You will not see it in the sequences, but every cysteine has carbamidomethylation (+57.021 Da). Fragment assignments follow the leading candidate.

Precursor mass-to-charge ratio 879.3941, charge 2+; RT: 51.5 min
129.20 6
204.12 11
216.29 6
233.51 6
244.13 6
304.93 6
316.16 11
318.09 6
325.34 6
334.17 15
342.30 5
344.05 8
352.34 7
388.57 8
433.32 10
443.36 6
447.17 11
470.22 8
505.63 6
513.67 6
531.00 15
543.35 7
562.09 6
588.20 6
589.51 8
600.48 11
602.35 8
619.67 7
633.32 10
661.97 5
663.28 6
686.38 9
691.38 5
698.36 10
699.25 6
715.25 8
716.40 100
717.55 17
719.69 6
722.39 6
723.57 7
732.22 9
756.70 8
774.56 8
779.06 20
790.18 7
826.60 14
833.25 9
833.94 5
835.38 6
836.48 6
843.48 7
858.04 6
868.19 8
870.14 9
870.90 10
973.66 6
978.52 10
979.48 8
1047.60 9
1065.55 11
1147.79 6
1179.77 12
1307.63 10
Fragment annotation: y1-H2O at 129.20; y2 at 204.12; y3-NH3 at 316.16; b3-H2O at 334.17; b3 at 352.34; b4-H2O at 433.32; y4 at 447.17; y6-NH3 at 602.35; y7-H2O at 698.36; y7-H2O isotope at 699.25; y7 at 716.40; y7 isotope at 717.55; y9-H2O at 1047.60; y9 at 1065.55; y11 at 1307.63
Leading candidate: YSTVQNWYPGDNEGK, 0.99
Molecular formula: C78H108N20O27 | Intensity explained: 39% | Cleavages seen: 6 of 14 | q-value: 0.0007 | Precursor neutral mass: 1756.774 Da | Order taken from the database: Y1-T3, Q5-N6, W7-Y8, P9-D11, N12-E13, G14-K15

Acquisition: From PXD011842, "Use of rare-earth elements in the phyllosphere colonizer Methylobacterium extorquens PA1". The sample material stems from Methylorubrum extorquens PA1. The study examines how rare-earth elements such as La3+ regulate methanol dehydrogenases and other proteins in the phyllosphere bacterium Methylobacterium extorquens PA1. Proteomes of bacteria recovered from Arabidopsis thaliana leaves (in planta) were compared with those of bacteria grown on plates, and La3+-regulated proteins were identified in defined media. Experimental condition: strain: PA1; material: bacterial cells. Proteins were digested with trypsin. These are HCD spectra acquired on Orbitrap Fusion. Fragments were measured at unit resolution, so match them within 0.5 m/z.